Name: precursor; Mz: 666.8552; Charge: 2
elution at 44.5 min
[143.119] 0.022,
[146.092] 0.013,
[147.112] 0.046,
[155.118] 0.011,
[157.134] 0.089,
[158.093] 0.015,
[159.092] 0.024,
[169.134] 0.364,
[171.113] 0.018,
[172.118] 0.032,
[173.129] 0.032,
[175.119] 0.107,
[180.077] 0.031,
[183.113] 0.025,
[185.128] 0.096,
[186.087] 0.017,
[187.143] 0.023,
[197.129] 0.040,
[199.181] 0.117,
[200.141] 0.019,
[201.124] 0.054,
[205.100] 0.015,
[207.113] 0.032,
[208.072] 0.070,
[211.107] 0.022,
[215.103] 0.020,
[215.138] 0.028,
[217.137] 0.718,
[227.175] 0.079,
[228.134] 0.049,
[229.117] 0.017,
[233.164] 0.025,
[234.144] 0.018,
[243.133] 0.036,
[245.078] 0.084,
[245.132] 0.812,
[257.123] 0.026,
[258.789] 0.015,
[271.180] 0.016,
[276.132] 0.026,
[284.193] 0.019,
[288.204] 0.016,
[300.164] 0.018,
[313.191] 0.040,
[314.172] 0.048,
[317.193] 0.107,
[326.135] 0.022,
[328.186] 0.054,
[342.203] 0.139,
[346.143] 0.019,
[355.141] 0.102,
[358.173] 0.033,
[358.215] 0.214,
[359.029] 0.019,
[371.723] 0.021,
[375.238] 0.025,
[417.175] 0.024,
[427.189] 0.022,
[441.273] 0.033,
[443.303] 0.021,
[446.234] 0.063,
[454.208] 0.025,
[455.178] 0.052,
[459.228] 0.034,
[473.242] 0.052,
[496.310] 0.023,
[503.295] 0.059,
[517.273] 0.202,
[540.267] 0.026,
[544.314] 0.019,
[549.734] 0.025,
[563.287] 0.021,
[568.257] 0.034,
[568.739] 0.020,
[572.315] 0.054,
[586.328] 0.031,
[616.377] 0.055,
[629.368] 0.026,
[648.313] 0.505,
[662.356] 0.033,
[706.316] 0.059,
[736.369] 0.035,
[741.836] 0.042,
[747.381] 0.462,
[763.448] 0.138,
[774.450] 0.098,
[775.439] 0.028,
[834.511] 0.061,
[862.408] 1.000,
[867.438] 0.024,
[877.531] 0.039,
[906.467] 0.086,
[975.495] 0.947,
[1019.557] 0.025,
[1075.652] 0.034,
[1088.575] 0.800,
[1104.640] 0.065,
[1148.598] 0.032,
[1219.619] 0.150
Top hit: IMILDVMAEAAR, 0.99
Elemental formula: C57H101N15O17S2
Calculated monoisotopic mass: 1331.6941 Da
Mass error: +1.3 ppm
Observed mass: 1331.696 Da
Fragment assignments:
175.119: y1
317.193: y3
446.234: y4
517.273: y5
648.313: y6
747.381: y7
862.408: y8
975.495: y9
1088.575: y10
1219.619: y11
245.132: b2
358.215: b3
586.328: b5
158.093: y1-NH3
300.164: y3-NH3
217.137: a2
199.181: int(IL-CO)
201.124: int(LD-CO)
215.103: int(DV)
227.175: int(IL)
229.117: int(LD)
328.186: int(LDV)
342.203: int(ILD)
346.143: int(DVM)
441.273: int(ILDV)
459.228: int(LDVM)
473.242: int(MILD)

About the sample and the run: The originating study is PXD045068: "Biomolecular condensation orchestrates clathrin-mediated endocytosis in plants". In terms of species, the sample is from Arabidopsis thaliana. PSB-D Arabidopsis cell suspension cultures expressing AtEH1-linker-TurboID; biotinylated proteins streptavidin-enriched and digested; LC-MS/MS on Q Exactive; Mascot search; enrichment scored against unrelated-bait TurboID datasets. Conditions of this sample: strain: PSB-D; material: cell suspension culture. The protease here was trypsin. What were the spectra measured on? Q Exactive.